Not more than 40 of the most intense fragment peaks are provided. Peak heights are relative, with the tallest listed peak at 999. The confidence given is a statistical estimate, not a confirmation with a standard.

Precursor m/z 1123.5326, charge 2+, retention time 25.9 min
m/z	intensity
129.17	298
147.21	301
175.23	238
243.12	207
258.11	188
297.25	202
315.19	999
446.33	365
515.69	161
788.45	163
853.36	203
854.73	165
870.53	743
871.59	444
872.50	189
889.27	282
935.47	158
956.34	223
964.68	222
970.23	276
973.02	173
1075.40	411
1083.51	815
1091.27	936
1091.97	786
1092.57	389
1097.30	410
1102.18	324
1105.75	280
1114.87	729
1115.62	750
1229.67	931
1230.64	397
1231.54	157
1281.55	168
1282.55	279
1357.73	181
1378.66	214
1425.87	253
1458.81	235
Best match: STFSFSMTKPSEKESEQPAK (90%)
Molecular formula: C97H152N24O35S
Calculated mass: 2245.0573 Da
Error: -2.9 ppm
Matched intensity: 33%
Cleavages seen: 5 of 19
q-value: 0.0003
Taxon: Homo sapiens
Residues the ladder does not order: S1-F3, S4-T8, P10-Q17, P18-A19
Annotation: 129.17 [y1-H2O] | 147.21 [y1] | 297.25 [y3-H2O] | 315.19 [y3] | 788.45 [y7 or b7] | 889.27 [b8] | 956.34 [y17 2+] | 1114.87 [prec-H2O 2+] | 1229.67 [y11] | 1230.64 [y11 isotope] | 1357.73 [y12] | 1458.81 [y13 or b13]

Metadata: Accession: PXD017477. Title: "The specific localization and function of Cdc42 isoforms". Sample: Homo sapiens. GFP-Trap pull-down from transfected HEK cell lysates, on-bead trypsin/LysC digestion, C18 StageTip desalting; nanoLC C18 50 cm, 100 min gradient, Orbitrap Fusion with HCD and ion-trap MS/MS; Sequest HT/Proteome Discoverer search results (.msf). Recorded for this sample: strain: HEK; material: cell lysate; extract: GFP-Trap immunoprecipitation, on-bead trypsin/LysC digest; time: 2 days after transfection. Proteins were cut into peptides with trypsin. The fragmentation method was HCD, and the measurements were made on Orbitrap Fusion. MS2 resolution: low (0.5 m/z tolerance).